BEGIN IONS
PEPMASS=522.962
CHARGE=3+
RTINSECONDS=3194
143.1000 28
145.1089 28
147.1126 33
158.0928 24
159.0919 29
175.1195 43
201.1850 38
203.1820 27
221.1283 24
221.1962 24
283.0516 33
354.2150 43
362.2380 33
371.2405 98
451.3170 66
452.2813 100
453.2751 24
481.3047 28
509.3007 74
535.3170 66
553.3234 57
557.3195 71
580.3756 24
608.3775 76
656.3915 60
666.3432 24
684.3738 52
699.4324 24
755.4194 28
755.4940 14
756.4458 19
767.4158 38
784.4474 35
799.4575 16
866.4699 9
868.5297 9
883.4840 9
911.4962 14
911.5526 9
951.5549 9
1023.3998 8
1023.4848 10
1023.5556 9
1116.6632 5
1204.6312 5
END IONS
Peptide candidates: {"[+304.2054]-FTMVQVWPVR": "99%"}
Modifications: an iTRAQ 8-plex tag on the N-terminus
Monoisotopic mass: 1565.8695 Da
Share of listed intensity explained: 49%
Measured neutral mass: 1565.864 Da
Identified fragments: y1-NH3+ at 158.0928; W immonium at 159.0919; y1+ at 175.1195; y3-NH3+ at 354.2150; y3+ at 371.2405; b1+ at 452.2813; b2-H2O+ at 535.3170; b2+ at 553.3234; y4+ at 557.3195; y5+ at 656.3915; b3+ at 684.3738; y6-NH3+ at 767.4158; y6+ at 784.4474; b5+ at 911.4962

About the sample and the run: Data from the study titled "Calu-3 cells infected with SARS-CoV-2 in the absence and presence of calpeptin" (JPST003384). The biological source of the sample is Homo sapiens. The study examines how the proteome of the human lung adenocarcinoma cell line Calu-3 changes on SARS-CoV-2 infection. Infection was done with and without calpeptin, a cysteine protease inhibitor that acts on the viral protease Mpro and on host cathepsin L and calpain. Each sample was fractionated, apparently by cation exchange, and the fractions were analysed by LC-MS/MS. Cell lysate proteins digested and fractionated (apparently cation exchange, CEX fractions); 85 min LC gradient on a TripleTOF 5600. Sample details: strain: Calu-3; material: cells. The peptides result from digestion with trypsin. Source instrument: TripleTOF 5600.